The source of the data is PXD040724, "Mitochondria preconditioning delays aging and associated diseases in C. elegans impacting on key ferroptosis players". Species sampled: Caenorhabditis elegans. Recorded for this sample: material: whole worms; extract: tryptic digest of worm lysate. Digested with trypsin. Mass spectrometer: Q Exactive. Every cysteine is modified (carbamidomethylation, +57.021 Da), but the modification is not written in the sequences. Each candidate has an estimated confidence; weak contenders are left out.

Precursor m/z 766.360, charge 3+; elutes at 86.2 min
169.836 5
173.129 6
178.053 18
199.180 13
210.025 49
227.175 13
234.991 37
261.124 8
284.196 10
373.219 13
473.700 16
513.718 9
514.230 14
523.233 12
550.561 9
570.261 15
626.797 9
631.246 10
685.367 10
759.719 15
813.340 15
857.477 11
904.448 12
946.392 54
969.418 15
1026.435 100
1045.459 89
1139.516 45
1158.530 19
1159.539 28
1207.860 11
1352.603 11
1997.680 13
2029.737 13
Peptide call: SQDHYTVDVLIGGYDDKEDK (high)
Mods: none; Elemental formula: C99H149N25O38; Intensity explained: 63%; Bonds covered: 6 of 19; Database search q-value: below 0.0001; From protein: Proteasome subunit beta type-2 (pbs-4, P91477); Residues: 95-114; Organism: Caenorhabditis elegans; Precursor neutral mass: 2296.058 Da; Order taken from the database: S1-Y5, T6-D8, G13-K20
Matched peaks: 199.180 int LI-CO, 227.175 int LI, 284.196 int LIG, 473.700 b8^2, 513.718 y9^2, 514.230 b9-H2O^2, 523.233 b9^2, 570.261 y10^2, 626.797 y11^2, 631.246 b5, 813.340 b7-H2O, 946.392 b8, 969.418 y8, 1026.435 y9, 1045.459 b9, 1139.516 y10, 1158.530 b10